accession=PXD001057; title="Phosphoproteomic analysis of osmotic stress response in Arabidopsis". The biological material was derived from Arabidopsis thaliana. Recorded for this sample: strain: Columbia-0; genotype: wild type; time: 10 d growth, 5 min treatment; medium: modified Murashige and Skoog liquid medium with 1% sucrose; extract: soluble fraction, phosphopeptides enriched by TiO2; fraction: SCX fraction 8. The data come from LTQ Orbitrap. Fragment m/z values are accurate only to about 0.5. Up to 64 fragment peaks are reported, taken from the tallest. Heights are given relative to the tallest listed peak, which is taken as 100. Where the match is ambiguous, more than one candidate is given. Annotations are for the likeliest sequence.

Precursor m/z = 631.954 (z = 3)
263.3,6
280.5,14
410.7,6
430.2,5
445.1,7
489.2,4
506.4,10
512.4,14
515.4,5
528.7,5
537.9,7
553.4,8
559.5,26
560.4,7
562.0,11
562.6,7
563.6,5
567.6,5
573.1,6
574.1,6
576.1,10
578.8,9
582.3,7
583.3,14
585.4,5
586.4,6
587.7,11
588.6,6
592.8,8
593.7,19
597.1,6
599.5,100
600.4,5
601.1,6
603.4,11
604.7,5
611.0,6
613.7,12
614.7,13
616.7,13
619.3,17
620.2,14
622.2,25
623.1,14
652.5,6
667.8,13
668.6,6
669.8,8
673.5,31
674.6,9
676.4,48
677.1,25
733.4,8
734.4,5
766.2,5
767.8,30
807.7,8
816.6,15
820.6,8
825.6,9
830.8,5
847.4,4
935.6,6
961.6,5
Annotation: 599.5 [parent-H3PO4+++], 676.4 [y13++], 673.5 [y7+], 767.8 [y15-H3PO4++ or b15-H3PO4++], 559.5 [y5+], 619.3 [y12++ or b12-H3PO4++], 816.6 [y15++], 583.3 [y16+++], 280.5 [y5++ or b5-H3PO4++], 616.7 [y6+], 576.1 [y11++], 674.6 [y7+ 13C], 733.4 [b7-H3PO4+ or y14++], 820.6 [y8+], 560.4 [y5+ 13C], 537.9 [b9++], 562.6 [b10-H3PO4++], 263.3 [b2+], 935.6 [y9+], 430.2 [b3+]
Top hit: FDS(ph)INSSKDFGGPSLSR (very likely, 90%); or FDSINS(ph)SKDFGGPSLSR (long shot, 5%)
PTMs: phosphorylation on S3 | Molecular formula: C78H121N22O31P | Calculated monoisotopic mass: 1892.8306 Da | Explained intensity: 50% | Bond coverage: 10 of 16 | Precursor neutral mass: 1892.840 Da | Residues whose order the peaks leave open: N5-S6, S7-K8, P13-R17